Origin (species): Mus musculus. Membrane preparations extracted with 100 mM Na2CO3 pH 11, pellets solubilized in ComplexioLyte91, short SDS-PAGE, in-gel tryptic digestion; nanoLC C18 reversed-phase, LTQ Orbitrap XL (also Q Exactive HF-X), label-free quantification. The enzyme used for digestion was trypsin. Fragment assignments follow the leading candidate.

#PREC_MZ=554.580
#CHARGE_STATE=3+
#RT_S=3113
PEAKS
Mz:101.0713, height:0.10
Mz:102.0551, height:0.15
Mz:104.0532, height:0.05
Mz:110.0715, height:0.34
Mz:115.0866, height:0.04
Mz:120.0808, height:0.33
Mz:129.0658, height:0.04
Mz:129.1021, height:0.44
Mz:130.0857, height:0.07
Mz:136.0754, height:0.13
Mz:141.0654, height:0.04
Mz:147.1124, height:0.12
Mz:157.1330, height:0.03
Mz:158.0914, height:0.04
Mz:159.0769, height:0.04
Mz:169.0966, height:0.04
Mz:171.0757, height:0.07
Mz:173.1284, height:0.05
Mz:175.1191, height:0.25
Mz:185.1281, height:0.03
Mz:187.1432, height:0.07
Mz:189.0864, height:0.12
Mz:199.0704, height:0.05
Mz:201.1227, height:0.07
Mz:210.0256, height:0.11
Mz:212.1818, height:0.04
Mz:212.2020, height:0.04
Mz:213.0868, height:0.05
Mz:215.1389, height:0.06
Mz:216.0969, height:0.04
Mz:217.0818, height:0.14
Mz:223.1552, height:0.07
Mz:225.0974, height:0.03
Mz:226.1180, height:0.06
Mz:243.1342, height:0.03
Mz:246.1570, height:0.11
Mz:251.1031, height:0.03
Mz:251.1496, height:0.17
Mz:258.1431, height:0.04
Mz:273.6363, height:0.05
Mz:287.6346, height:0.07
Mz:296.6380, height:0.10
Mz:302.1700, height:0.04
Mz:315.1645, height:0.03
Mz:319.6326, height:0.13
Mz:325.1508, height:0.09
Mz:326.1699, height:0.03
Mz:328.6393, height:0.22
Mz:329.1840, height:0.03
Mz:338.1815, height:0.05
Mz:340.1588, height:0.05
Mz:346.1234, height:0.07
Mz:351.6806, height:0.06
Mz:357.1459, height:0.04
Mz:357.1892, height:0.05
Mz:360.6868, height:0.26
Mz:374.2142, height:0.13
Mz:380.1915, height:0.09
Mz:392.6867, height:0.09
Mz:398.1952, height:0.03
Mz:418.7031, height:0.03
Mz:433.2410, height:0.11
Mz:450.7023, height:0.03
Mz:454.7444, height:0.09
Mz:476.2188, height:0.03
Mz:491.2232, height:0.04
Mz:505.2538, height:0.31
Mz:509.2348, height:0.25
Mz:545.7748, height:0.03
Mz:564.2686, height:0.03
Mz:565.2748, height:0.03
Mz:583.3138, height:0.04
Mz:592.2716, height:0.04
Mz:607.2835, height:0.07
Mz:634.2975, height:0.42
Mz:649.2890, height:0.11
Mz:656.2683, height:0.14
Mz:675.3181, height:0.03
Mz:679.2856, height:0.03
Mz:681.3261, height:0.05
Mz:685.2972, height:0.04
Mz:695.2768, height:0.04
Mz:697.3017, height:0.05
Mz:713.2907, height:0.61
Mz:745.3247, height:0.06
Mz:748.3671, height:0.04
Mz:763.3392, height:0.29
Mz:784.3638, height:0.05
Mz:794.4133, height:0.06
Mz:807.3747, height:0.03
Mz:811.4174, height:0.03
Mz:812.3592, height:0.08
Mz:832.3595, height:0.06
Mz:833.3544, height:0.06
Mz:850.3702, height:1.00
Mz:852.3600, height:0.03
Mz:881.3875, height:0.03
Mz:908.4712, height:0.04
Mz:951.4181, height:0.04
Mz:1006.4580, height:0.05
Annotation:
101.0713	imm(Q)
102.0551	imm(E)
104.0532	imm(M)
110.0715	imm(H)
158.0914	y1-NH3
175.1191	y1
189.0864	SE-CO internal
199.0704	SE-H2O internal
215.1389	LE-CO internal
217.0818	SE internal
223.1552	a2
243.1342	LE internal
246.1570	y2
251.1496	b2
319.6326	b5-H2O²⁺
328.6393	b5²⁺
346.1234	SEE internal
357.1459	b6²⁺
357.1892	y3-NH3
374.2142	y3
380.1915	b3
491.2232	b4-H2O
505.2538	y4
509.2348	b4
592.2716	b5-CH4SO
634.2975	y5
649.2890	b6-CH4SO
656.2683	b5
685.2972	a6
695.2768	b6-H2O
713.2907	b6
745.3247	y6-H2O
763.3392	y6
784.3638	a7
812.3592	b7
832.3595	y7-H2O
850.3702	y7
881.3875	b8-H2O
1006.4580	y9
Hits:
1) HLEEM[Oxidation]GVSEEMQAR: 0.99
Modified residues: oxidation on M5
Chemical formula: C66H108N20O26S2
Bond coverage: 12 of 13
Protein's organism: Mus musculus
Order not shown by the fragments: H1-L2